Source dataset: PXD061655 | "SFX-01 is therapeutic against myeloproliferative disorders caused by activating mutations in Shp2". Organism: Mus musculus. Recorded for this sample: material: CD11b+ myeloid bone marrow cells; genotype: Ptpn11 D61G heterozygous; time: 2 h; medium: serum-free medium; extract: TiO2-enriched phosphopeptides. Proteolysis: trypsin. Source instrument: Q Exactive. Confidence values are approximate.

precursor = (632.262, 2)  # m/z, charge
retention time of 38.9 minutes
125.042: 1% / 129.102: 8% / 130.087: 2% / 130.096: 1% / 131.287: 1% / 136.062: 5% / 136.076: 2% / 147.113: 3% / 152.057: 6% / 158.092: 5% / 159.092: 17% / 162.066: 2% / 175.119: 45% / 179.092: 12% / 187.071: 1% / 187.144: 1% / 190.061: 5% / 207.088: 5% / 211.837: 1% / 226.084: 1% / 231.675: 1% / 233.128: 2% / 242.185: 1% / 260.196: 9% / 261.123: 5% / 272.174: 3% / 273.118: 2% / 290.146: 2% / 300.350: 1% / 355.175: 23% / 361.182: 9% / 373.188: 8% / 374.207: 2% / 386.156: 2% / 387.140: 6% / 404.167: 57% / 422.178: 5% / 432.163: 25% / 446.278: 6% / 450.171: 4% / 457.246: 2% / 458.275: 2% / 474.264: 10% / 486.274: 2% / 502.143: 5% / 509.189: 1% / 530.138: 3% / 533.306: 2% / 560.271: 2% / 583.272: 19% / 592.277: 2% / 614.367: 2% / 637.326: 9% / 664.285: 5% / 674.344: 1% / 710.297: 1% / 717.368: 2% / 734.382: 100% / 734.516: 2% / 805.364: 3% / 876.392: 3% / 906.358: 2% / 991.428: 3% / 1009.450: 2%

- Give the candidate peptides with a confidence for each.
  * [-17.0265]-QNS[+79.9663]HPYLADR: 99%

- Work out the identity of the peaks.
  * 734.382 = y6
* 175.119 = y1
* 432.163 = b4-H3PO4
* 583.272 = prec-H3PO4 2+
* 474.264 = y4
* 361.182 = y3
* 637.326 = y5
* 158.092 = y1-NH3
* 261.123 = int. PY
* 502.143 = a4
* 991.428 = b9-H3PO4
* 530.138 = b4
* 876.392 = b8-H3PO4
* 805.364 = b7-H3PO4
* 374.207 = int. PYL
* 136.076 = imm Y
* 290.146 = y2
* 273.118 = y2-NH3
* 560.271 = int. PYLAD
* 233.128 = int. PY-CO
* 226.084 = b2
* 187.071 = int. AD

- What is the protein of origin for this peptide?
  RNA-binding protein 7 (Rbm7, Q9CQT2), residues 201 to 210.

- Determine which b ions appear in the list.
  b2 and b4.

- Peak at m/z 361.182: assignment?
  m/z 361.182 is labelled y3, which refers to the last 3 residues (ADR), charge 1+.